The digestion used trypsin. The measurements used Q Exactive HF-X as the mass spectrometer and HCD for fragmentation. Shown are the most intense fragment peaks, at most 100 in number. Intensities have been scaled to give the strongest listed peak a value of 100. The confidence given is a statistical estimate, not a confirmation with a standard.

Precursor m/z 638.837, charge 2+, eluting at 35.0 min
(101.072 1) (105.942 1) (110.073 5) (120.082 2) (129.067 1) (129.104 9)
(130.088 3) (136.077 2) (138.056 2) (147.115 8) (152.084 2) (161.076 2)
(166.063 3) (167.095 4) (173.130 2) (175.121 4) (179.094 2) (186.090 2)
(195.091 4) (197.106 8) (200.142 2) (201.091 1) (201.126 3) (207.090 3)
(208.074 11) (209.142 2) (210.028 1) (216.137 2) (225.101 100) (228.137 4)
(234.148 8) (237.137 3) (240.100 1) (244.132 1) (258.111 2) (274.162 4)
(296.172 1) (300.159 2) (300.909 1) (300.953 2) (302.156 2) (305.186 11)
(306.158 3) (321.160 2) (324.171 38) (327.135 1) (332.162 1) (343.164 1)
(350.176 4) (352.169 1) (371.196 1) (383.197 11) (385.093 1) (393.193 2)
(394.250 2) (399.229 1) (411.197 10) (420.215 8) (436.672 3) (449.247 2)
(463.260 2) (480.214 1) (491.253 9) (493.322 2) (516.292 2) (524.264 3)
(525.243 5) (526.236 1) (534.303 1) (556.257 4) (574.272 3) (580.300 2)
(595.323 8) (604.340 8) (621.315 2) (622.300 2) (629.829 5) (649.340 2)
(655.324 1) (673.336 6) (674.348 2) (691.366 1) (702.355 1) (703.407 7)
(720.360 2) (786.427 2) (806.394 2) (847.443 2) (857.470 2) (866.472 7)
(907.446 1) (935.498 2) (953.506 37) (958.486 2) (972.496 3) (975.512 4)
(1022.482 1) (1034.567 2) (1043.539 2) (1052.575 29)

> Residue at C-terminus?
Lysine, symbol K.

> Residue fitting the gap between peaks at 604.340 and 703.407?
The step is 99.067; valine (V) has residue mass 99.068 and matches it.

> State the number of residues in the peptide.
Number of residues: 12.

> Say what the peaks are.
147.115	y1
234.148	y2
305.186	y3
420.215	y4
491.253	y5
604.340	y6
703.407	y7
866.472	y8
953.506	y9
1052.575	y10
595.323	y11++
225.101	b2
324.171	b3
574.272	b5
673.336	b6
786.427	b7
857.470	b8
972.496	b9
129.104	y1-H2O
130.088	y1-NH3
216.137	y2-H2O
935.498	y9-H2O
1034.567	y10-H2O
207.090	b2-H2O
306.158	b3-H2O
393.193	b4-H2O
556.257	b5-H2O
655.324	b6-H2O
197.106	a2
296.172	a3
629.829	p-H2O++
209.142	int. HV-CO
237.137	int. HV
258.111	int. ADA
300.159	int. LAD
332.162	int. VSY-H2O
350.176	int. VSY
371.196	int. LADA
399.229	int. VLAD
449.247	int. VSYV
463.260	int. SYVL
110.073	H immonium
136.077	Y immonium

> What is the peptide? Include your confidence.
SHVSYVLADASK
Estimated probability: 0.99

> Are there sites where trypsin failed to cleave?
Missed cleavages: none.

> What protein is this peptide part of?
DeoR/GlpR transcriptional regulator (KII88_03445, A0AB35FYE7, Leuconostoc gelidum), residues 200 to 211 (shared; other genes: 2).

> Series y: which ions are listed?
y1, y2, y3, y4, y5, y6, y7, y8, y9, y10 and y11.

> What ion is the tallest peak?
m/z 225.101 corresponds to b2, i.e. the first 2 residues (SH), charge 1+.